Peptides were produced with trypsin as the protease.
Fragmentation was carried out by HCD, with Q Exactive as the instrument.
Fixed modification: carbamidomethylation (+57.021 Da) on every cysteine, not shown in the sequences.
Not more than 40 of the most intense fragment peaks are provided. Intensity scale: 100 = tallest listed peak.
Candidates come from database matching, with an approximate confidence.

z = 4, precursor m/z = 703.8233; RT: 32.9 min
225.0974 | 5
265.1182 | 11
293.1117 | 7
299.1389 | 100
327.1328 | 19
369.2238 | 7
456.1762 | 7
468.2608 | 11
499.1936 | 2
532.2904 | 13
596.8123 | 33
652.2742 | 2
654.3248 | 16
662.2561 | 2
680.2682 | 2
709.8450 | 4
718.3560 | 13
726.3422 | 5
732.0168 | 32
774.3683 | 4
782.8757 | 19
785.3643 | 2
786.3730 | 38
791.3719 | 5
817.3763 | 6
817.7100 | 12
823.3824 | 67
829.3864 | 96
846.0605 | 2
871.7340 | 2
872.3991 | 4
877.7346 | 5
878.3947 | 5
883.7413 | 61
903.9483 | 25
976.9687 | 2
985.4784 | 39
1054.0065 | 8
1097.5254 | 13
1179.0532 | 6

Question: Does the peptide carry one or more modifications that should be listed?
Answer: Yes. Present: a diglycine remnant of ubiquitin on K8.

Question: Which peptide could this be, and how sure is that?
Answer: YYEYSHYK[GG]EQDEQGPQQRPPR
ID confidence: confident

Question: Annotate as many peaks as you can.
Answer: 225.0974 = int(SH); 265.1182 = int(YE-CO); 293.1117 = int(YE); 299.1389 = a2; 327.1328 = b2; 369.2238 = y3; 456.1762 = b3; 468.2608 = y8²⁺; 532.2904 = y9²⁺; 596.8123 = y10²⁺; 654.3248 = y11²⁺; 709.8450 = y12-NH3²⁺; 718.3560 = y12²⁺; 732.0168 = y17³⁺; 774.3683 = y13-NH3²⁺; 782.8757 = y13²⁺; 786.3730 = y18³⁺; 829.3864 = y19³⁺; 883.7413 = y20³⁺; 903.9483 = y14²⁺; 976.9687 = y15-NH3²⁺; 985.4784 = y15²⁺; 1054.0065 = y16²⁺; 1097.5254 = y17²⁺; 1179.0532 = y18²⁺

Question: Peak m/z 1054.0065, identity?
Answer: The peak at m/z 1054.0065 is the ion y16²⁺, which here means the last 16 residues (HYKEQDEQGPQQRPPR), charge 2+.

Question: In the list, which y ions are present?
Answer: y3, y8, y9, y10, y11, y12, y13, y14, y15, y16, y17, y18, y19 and y20.

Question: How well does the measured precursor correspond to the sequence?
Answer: The calculated m/z equals 703.8232; accordingly, the error equals +0.1 ppm.

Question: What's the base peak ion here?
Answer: mz=299.1389; ion=a2; description=the first 2 residues (YY), charge 1+, minus CO